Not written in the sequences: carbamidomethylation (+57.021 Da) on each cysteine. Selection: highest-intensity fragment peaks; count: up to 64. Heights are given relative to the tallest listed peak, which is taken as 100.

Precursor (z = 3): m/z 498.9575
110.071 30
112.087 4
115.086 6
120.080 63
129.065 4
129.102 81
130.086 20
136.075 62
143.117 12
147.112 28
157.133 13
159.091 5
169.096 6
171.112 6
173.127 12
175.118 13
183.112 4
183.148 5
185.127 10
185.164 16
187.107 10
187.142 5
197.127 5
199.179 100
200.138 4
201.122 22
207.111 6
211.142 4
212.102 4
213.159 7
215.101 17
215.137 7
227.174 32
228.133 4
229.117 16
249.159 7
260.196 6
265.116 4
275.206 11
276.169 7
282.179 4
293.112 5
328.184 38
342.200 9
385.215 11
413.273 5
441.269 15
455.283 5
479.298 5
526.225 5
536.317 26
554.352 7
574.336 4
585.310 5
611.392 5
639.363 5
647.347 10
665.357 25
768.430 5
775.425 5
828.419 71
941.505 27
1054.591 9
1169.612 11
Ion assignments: 147.112 [y1 +K] | 275.206 [y2 +K] | 479.298 [y4 +GF] | 536.317 [y5 +G] | 665.357 [y6 +E] | 828.419 [y7 +Y] | 941.505 [y8 +I] | 1054.591 [y9 +L] | 1169.612 [y10 +D] | 585.310 [y10²⁺] | 227.174 [b2 +LI] | 441.269 [b4 +VD] | 554.352 [b5 +L] | 129.102 [y1-H2O] | 130.086 [y1-NH3] | 647.347 [y6-H2O] | 199.179 [a2] | 413.273 [a4] | 185.164 [int(IV-CO)] | 187.107 [int(VD-CO)] | 201.122 [int(DL-CO)] | 213.159 [int(IV)] | 215.101 [int(VD)] | 229.117 [int(DL)] | 265.116 [int(YE-CO)] | 276.169 [int(FK)] | 293.112 [int(YE)] | 328.184 [int(IVD)] | 342.200 [int(DLI)] | 120.080 [immonium F] | 136.075 [immonium Y]
Likeliest peptide: LIVDLIYEGGFKK
Match confidence: 99%
Chemical formula: C72H115N15O19; Share of listed intensity explained: 77%; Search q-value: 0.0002; Observed mass: 1493.851 Da

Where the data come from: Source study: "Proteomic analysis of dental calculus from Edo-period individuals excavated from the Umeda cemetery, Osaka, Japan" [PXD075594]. Calculus (<10 mg) decalcified with EDTA (Tryps-IN protocol); EDTA supernatant and washed pellet fractions digested with trypsin and Lys-C, C18 StageTip cleanup; LC-MS/MS on Orbitrap Q Exactive Plus. Sample details: organism: Homo sapiens; material: dental calculus (archaeological). Peptides were generated by digestion with trypsin. Instrument = Q Exactive Plus; fragmentation = HCD.